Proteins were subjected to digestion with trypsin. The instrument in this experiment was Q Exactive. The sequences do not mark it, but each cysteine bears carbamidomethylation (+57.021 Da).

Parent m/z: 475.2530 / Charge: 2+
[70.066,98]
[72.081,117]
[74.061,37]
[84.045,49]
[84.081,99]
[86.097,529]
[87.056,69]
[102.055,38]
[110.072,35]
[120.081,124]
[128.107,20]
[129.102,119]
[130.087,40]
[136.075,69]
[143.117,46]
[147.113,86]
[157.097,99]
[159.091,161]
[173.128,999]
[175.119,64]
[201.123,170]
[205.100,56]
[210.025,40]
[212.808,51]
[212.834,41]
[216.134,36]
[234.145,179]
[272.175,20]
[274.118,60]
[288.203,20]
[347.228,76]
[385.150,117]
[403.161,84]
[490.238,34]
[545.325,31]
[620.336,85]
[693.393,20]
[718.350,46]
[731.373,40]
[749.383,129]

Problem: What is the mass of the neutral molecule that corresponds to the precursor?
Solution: A neutral mass of 948.491 Da follows from (m/z − 1.00728) × 2.

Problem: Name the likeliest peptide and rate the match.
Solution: SLESWISK - 98%

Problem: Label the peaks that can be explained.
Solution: [(173.128, "a_2"), (86.097, "imm. L/I"), (234.145, "y_2"), (201.123, "b_2"), (159.091, "imm. W"), (749.383, "y_6"), (129.102, "y_1-H2O"), (385.150, "int(ESW-H2O)"), (84.081, "imm. K-NH3"), (147.113, "y_1"), (620.336, "y_5"), (403.161, "int(ESW)"), (347.228, "y_3"), (274.118, "int(SW)"), (84.045, "imm. E-H2O"), (130.087, "y_1-NH3"), (731.373, "y_6-H2O"), (102.055, "imm. E"), (216.134, "y_2-H2O")]

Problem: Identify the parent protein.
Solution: Uncharacterized protein (DPMN_018825, A0A9D4NHA9), residues 133 to 140.

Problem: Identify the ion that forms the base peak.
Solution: m/z 173.128 represents a_2, namely the first 2 residues (SL), charge 1+, minus CO.